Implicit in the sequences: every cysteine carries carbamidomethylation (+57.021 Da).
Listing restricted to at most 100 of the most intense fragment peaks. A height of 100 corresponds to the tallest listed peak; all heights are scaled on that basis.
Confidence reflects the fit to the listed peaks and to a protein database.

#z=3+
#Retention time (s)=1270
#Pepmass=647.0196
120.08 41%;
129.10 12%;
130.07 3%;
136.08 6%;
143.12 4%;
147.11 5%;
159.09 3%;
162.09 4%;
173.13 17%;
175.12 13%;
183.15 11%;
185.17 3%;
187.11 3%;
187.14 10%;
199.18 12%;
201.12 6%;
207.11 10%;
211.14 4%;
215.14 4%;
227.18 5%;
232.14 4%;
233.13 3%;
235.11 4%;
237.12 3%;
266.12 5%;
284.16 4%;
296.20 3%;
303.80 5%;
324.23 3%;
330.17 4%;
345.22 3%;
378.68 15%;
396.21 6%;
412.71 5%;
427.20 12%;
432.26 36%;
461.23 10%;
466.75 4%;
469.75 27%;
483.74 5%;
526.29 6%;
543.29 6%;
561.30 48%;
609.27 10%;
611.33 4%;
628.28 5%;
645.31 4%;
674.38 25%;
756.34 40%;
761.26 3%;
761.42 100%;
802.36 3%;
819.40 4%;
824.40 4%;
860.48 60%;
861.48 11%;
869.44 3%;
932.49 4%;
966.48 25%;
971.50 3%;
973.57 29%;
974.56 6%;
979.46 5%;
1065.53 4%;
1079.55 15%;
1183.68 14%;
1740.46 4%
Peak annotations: y1 +R = 175.12 | y2 +G = 232.14 | y3 +L = 345.22 | y4 +S = 432.26 | y5 +E = 561.30 | y6 +L = 674.38 | y7 +S = 761.42 | y8 +V = 860.48 | y9 +L = 973.57 | b2 +FS = 235.11 | b5 +QQH = 628.28 | b6 +Q = 756.34 | b6++ = 378.68 | b7++ +P = 427.20 | b8 +L = 966.48 | b8++ = 483.74 | b9 +L = 1079.55 | y5-H2O = 543.29 | a2 = 207.11 | int SL-CO = 173.13 | int PL-CO = 183.15 | int VS = 187.11 | int LL-CO = 199.18 | int SL = 201.12 | int PL = 211.14 | int LL = 227.18 | int QH = 266.12 | int PLL = 324.23 | int SLE = 330.17 | immonium F = 120.08
Proposed sequence: FSQQHQPLLVSLESLGR - 0.99
PTMs: none; Calculated mass: 1938.0323 Da; Mass error: +2.4 ppm; Bonds covered: 13 of 16; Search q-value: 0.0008; Protein match: Phosphate-specific transport system accessory protein PhoU (phoU, P0A9K7); Residues: 117-133; Order not fixed by the main ion series: F1-S2, Q3-H5

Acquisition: The sample was taken from Escherichia coli. The sample: strain: JW0336 (Keio collection, lacI deletion); material: affinity-purified Pdu microcompartments; treatment: L-arabinose induction; dose: 0.4% L-arabinose; time: 1 h induction; medium: M9 minimal medium with 0.2% glucose; extract: SDS-PAGE gel band tryptic digest; method: nanoLC C18, solariX XR FT-ICR, HCD MS/MS. Proteolytic enzyme: trypsin. The data were collected using HCD fragmentation.